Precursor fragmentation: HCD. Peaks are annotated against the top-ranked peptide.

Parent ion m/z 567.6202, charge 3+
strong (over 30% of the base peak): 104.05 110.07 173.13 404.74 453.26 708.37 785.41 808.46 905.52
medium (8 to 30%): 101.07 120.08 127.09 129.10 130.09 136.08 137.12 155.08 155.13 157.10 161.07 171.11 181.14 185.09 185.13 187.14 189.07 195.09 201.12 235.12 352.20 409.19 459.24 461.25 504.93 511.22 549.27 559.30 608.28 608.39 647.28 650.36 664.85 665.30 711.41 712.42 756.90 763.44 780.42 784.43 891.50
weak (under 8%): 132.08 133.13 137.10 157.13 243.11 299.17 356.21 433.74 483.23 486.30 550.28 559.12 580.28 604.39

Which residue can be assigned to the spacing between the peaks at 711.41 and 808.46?
The gap comes to 97.05. The residue that fits is proline (P), residue mass 97.05.

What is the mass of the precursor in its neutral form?
Applying (m/z − 1.00728) × 3 yields 1699.839 Da.

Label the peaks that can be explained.
y4 486.30
y6 711.41
y6^2 356.21
y7 808.46
y7^2 404.74
y8 905.52
y8^2 453.26
y12^2 664.85
y13^2 708.37
y14^2 756.90
y14^3 504.93
y15^2 785.41
b2 189.07
b12^2 608.28
y5-NH3^2 299.17
a2 161.07
internal-GP-CO 127.09
internal-GP 155.08
internal-PS-CO 157.10
internal-PS 185.09
internal-HP 235.12
Imm-Q 101.07
Imm-M 104.05
Imm-H 110.07

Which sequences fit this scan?
  MGPSGQTHPPPQTLPR - near certain